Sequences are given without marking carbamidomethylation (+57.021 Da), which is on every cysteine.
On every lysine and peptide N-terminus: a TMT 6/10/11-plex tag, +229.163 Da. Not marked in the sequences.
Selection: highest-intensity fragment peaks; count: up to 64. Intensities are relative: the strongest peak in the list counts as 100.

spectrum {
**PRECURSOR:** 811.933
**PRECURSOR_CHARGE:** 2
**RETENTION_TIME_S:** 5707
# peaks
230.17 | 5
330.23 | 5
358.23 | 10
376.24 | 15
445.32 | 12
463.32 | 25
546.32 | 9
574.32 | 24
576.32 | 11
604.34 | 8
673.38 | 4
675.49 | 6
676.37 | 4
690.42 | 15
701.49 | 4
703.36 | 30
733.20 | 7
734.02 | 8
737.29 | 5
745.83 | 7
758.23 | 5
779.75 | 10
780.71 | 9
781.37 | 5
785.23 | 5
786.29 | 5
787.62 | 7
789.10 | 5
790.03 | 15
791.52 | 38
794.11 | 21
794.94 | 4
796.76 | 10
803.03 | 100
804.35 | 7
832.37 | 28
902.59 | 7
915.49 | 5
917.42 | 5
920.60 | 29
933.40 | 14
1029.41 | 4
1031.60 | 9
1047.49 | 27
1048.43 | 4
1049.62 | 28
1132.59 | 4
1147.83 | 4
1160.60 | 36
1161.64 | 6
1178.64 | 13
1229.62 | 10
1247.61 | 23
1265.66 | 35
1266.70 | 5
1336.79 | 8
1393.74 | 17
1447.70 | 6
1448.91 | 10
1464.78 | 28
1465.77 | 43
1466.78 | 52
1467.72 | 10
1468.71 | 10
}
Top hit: GASEEETNLSK (confident, 99%)
Mods: only the fixed ones; Chemical formula: C62[13C]8H117N15[15N]2O26; Share of listed intensity explained: 63%; Cleavages seen: 10 of 10; Measured neutral mass: 1621.851 Da; Termini: one end was not made by the enzyme
Matched peaks:
  376.24 y1+
  463.32 y2+
  576.32 y3+
  690.42 y4+
  791.52 y5+
  920.60 y6+
  1049.62 y7+
  1178.64 y8+
  1265.66 y9+
  1336.79 y10+
  358.23 b2+
  445.32 b3+
  574.32 b4+
  703.36 b5+
  832.37 b6+
  933.40 b7+
  1047.49 b8+
  1160.60 b9+
  1247.61 b10+
  673.38 y4-NH3+
  902.59 y6-H2O+
  1031.60 y7-H2O+
  915.49 b7-H2O+
  1029.41 b8-H2O+
  1229.62 b10-H2O+
  330.23 a2+
  546.32 a4+
  804.35 a6+
  1132.59 a9+
  803.03 parent-H2O++
  1048.43 b8+ 13C
  1266.70 y9+ 13C

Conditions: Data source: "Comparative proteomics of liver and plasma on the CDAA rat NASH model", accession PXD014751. The sample comes from Rattus norvegicus. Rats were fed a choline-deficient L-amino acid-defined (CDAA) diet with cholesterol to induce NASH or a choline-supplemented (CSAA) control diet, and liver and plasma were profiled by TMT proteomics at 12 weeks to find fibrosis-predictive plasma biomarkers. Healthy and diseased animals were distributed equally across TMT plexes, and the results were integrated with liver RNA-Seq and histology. Recorded for this sample: strain: Han Wistar (RjHan:WI); time: 12 weeks on diet; diet: CDAA and CSAA animals mixed in one TMT plex. enzyme=trypsin. Spectra were recorded on Orbitrap Fusion Lumos using CID fragmentation. Fragment masses are of low resolution, good to about 0.5 m/z.